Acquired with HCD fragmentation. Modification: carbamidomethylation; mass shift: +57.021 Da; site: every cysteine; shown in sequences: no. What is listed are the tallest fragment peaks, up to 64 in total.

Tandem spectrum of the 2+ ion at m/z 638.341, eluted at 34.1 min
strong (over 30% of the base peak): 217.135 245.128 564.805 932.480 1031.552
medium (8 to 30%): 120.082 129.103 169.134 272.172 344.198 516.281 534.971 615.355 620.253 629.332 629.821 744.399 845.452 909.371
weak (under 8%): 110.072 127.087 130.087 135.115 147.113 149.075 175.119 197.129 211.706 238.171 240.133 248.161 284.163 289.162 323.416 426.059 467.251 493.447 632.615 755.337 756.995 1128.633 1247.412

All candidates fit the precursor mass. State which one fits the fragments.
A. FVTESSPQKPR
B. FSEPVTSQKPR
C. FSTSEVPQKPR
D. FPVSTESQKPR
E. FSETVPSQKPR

FPVSTESQKPR, candidate D.

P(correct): 0.99
Ions assigned: y(1) = 175.12; y(2) = 272.17; y(5) = 615.36; y(6) = 744.40; y(7) = 845.45; y(8) = 932.48; y(9) = 1031.55; y(9)^2 = 516.28; y(10)^2 = 564.81; b(2) = 245.13; b(3) = 344.20; a(2) = 217.14; p-H2O^2 = 629.33; p-NH3^2 = 629.82; int PV-CO = 169.13; int PV = 197.13; int PVS = 284.16; imm F = 120.08